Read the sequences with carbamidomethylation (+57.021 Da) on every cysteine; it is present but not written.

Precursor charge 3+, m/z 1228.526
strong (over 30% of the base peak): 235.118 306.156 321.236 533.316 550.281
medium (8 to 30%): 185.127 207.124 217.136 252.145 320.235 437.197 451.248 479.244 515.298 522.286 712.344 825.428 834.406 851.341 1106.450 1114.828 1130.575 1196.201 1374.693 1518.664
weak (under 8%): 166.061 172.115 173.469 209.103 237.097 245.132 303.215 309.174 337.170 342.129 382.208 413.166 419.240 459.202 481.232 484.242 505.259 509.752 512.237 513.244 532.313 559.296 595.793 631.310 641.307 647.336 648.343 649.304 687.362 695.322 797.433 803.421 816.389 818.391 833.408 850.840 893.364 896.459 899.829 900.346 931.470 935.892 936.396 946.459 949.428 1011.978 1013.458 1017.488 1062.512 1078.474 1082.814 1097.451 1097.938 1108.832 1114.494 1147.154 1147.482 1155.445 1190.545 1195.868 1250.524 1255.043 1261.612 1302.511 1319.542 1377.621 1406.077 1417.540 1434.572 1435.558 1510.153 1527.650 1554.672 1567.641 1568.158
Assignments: y1 +R[+10.0083] 185.127 | y2 +K[+8.0142] 321.236 | y4 +PD 533.316 | y5 +D 648.343 | y7 +GE 834.406 | y8 +D 949.428 | y9 +E 1078.474 | y11 +GD 1250.524 | y15++ 899.829 | y20++ 1155.445 | y28++ 1567.641 | y31+++ +PHA 1147.154 | b2 +ML 245.132 | b4 +PH 479.244 | b5 +A 550.281 | b6 +P 647.336 | b8 +GV 803.421 | b9 +Q 931.470 | b10 +M 1062.512 | b11++ +Q 595.793 | b12 +A 1261.612 | b12++ 631.310 | b13 +I 1374.693 | y3-NH3 419.240 | y4-H2O 515.298 | y7-H2O 816.389 | y12-H3PO4 1319.542 | y13-H3PO4 1434.572 | y15-H3PO4++ 850.840 | y17-H3PO4++ 935.892 | y20-H3PO4++ 1106.450 | y23-H2O++ 1302.511 | a2 217.136 | a4 451.248 | a5 522.286 | p-H3PO4+++ 1195.868 | internal PH-CO 207.124 | internal HA 209.103 | internal PH 235.118 | internal DK[+8.0142] 252.145 | internal PHA 306.156 | internal PED 342.129 | internal PGVQ 382.208 | internal PEDA 413.166 | internal QMQA 459.202 | internal PEDAV 512.237 | internal PGVQM 513.244 | internal PHAPGV 559.296 | internal PGVQMQ 641.307 | y15-H3PO4++ M+1 851.341 | y17-H3PO4++ M+1 936.396 | y31+++ M+1 1147.482 | p-H3PO4+++ M+1 1196.201 | y13-H3PO4 M+1 1435.558 | y28++ M+1 1568.158
Suggested sequence: MLPHAPGVQMQAIPEDAVHEDS[+79.9663]GDEDGEDPDK[+8.0142]R[+10.0083], probability 99%
Molecular formula: C136[13C]12H230N37[15N]6O60PS2
Calculated mass: 3682.5672 Da
Species: Homo sapiens
Measured neutral mass: 3682.556 Da
Order not shown by the fragments: M1-L2, P3-H4, G7-V8, P14-V18, H19-S22, G23-D24, G27-E28, P30-D31

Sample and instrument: The sample derives from Homo sapiens. Note that the instrument was Orbitrap Fusion.